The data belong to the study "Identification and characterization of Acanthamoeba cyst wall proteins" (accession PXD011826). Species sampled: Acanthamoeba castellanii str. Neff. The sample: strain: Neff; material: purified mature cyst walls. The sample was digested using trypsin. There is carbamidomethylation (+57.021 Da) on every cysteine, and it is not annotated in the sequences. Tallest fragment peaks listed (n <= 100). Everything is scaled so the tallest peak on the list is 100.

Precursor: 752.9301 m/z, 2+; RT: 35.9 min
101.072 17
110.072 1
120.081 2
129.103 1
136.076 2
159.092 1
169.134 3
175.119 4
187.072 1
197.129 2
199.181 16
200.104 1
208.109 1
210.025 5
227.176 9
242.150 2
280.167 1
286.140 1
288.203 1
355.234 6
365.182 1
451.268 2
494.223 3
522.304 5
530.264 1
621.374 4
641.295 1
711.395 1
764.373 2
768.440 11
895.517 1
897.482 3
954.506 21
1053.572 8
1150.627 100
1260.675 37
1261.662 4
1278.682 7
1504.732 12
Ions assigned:
mz,ion
175.119,y1+
288.203,y2+
451.268,y3+
522.304,y4+
621.374,y5+
768.440,y6+
897.482,y7+
954.506,y8+
1053.572,y9+
1150.627,y10+
1278.682,y11+
227.176,b2+
355.234,b3+
1260.675,y11-H2O+
1261.662,y11-NH3+
199.181,a2+
169.134,int. PV-CO
187.072,int. GE
197.129,int. PV
242.150,int. IQ
286.140,int. VGE
530.264,int. PVGEF
101.072,Imm-Q
120.081,Imm-F
136.076,Imm-Y
Ranking:
#1 LIQPVGEFVAYIR [99%]
Elemental formula: C72H113N17O18
Share of listed intensity explained: 89%
Bonds covered: 11 of 12
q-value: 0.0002
From protein: CBS domain containing protein (ACA1_201400, L8H3G1)
Residues whose order the peaks leave open: none